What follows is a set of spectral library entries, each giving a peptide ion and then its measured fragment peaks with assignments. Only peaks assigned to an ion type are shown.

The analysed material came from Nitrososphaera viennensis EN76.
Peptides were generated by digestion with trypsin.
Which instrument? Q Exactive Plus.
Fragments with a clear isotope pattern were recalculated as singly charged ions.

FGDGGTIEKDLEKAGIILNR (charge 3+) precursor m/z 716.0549
Peak: 175.119 / 1096 [y1]
Peak: 177.102 / 1722 [a2]
Peak: 205.098 / 2405 [b2]
Peak: 216.098 / 206 [GGT internal]
Peak: 244.129 / 248 [KD internal]
Peak: 289.161 / 219 [y2]
Peak: 320.124 / 1588 [b3]
Peak: 331.126 / 323 [DGGT internal]
Peak: 377.146 / 203 [b4]
Peak: 402.245 / 1775 [y3]
Peak: 515.328 / 3318 [y4]
Peak: 517.203 / 588 [b6-H2O]
Peak: 609.682 / 229 [y17^3]
Peak: 628.414 / 1032 [y5]
Peak: 685.434 / 10000 [y6]
Peak: 722.356 / 401 [b14-H2O^2]
Peak: 749.935 / 1196 [y13^2]
Peak: 756.472 / 9600 [y7]
Peak: 806.470 / 642 [y14^2]
Peak: 857.001 / 417 [y15^2]
Peak: 884.570 / 1912 [y8]
Peak: 1013.610 / 872 [y9]
Peak: 1241.728 / 1349 [y11]
Peak: 1262.588 / 1852 [b12]
Peak: 1827.036 / 1509 [y17]
Peak: 1942.063 / 2793 [y18]
Peak: 1999.086 / 3914 [y19]
Confidence: high

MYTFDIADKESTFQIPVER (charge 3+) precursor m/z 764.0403
Peak: 175.119 / 1281 [y1]
Peak: 185.129 / 102 [IA internal]
Peak: 197.128 / 127 [PV internal]
Peak: 201.123 / 217 [DI-CO internal]
Peak: 221.128 / 972 [TF-CO internal]
Peak: 229.118 / 462 [DI internal]
Peak: 244.130 / 412 [DK internal]
Peak: 249.123 / 475 [TF internal]
Peak: 265.117 / 418 [YT internal]
Peak: 267.116 / 8105 [a2]
Peak: 276.135 / 388 [FQ internal]
Peak: 295.111 / 2122 [b2]
Peak: 304.163 / 177 [y2]
Peak: 315.164 / 103 [ADK internal]
Peak: 364.150 / 1406 [TFD internal]
Peak: 376.187 / 135 [FDI internal]
Peak: 378.148 / 736 [b3-H2O]
Peak: 396.158 / 1219 [b3]
Peak: 415.180 / 106 [DIAD internal]
Peak: 444.210 / 109 [ADKE internal]
Peak: 477.233 / 195 [TFDI internal]
Peak: 483.256 / 517 [y4-NH3]
Peak: 500.283 / 10000 [y4]
Peak: 527.215 / 445 [YTFD internal]
Peak: 613.366 / 2664 [y5]
Peak: 667.358 / 184 [y11^2]
Peak: 741.425 / 2191 [y6]
Peak: 753.333 / 108 [b6-H2O]
Peak: 874.441 / 172 [y15^2]
Peak: 874.951 / 360 [y15^2 isotope]
Peak: 888.489 / 1824 [y7]
Peak: 947.979 / 133 [y16^2]
Peak: 989.535 / 779 [y8]
Peak: 998.512 / 1525 [y17^2]
Peak: 1076.573 / 2068 [y9]
Peak: 1080.035 / 116 [y18^2]
Peak: 1205.612 / 1592 [y10]
Peak: 1333.707 / 446 [y11]
Peak: 1384.610 / 103 [b12-H2O]
Peak: 1448.735 / 1122 [y12]
Peak: 1519.767 / 1597 [y13]
Confidence: high